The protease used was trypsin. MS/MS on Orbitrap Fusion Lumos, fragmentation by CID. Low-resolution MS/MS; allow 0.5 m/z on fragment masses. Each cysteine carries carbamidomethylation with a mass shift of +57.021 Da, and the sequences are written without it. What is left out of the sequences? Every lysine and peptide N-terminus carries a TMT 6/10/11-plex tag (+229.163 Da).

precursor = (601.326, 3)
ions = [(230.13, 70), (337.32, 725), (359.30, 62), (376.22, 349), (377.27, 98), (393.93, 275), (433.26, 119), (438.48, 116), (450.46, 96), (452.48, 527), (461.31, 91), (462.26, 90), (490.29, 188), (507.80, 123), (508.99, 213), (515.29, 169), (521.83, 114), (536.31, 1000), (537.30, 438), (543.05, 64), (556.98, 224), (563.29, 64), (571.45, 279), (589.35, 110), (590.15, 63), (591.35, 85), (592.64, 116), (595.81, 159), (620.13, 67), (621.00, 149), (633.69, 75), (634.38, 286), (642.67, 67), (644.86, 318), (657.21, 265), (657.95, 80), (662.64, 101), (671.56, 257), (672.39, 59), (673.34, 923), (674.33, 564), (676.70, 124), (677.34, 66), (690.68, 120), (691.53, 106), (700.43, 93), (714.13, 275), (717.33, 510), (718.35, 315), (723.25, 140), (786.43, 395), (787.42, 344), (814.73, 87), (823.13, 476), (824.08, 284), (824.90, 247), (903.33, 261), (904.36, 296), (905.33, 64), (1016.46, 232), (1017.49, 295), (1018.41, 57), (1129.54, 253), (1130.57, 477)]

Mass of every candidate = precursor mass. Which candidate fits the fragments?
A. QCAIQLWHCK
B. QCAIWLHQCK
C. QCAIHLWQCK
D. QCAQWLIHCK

Option D, QCAQWLIHCK.

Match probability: 0.99
Annotation: 337.32 (y3++); 376.22 (y1); 377.27 (y1 isotope); 393.93 (y4++); 450.46 (y5++); 452.48 (b5++); 490.29 (a2); 508.99 (b6++); 536.31 (y2); 537.30 (y2 isotope); 589.35 (b3); 642.67 (y8++); 673.34 (y3); 714.13 (b9++); 717.33 (b4); 723.25 (y9++); 786.43 (y4); 903.33 (b5); 1016.46 (b6); 1129.54 (b7)